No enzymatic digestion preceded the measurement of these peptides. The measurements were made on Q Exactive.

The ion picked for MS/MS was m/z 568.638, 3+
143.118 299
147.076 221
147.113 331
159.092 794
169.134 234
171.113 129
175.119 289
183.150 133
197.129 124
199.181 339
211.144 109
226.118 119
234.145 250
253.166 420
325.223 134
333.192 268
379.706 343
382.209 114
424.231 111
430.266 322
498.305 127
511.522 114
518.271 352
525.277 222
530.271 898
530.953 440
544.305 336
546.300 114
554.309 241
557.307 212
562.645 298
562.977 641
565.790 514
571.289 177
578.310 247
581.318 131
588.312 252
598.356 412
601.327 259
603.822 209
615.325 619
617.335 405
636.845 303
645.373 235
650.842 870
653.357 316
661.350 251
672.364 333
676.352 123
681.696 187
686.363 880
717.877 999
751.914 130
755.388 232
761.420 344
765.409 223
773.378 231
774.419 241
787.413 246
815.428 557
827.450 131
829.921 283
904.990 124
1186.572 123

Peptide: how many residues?
Residues: 15.

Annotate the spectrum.
| m/z | ion |
|---|---|
| 147.113 | y1 +K |
| 333.192 | y2 +W |
| 645.373 | y6 |
| 424.231 | b7++ |
| 530.271 | b9++ +PD |
| 565.790 | b10++ +A |
| 615.325 | b11++ +V |
| 650.842 | b12++ +A |
| 686.363 | b13++ +A |
| 557.307 | y5-NH3 |
| 159.092 | W immonium |

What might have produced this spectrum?
RRYGVSQPDAVAAWK
Reliability: 99%

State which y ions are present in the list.
y1, y2 and y6.

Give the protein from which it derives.
Alpha-N-acetylglucosaminidase (Naglu, O88325, Mus musculus), residues 479 to 493.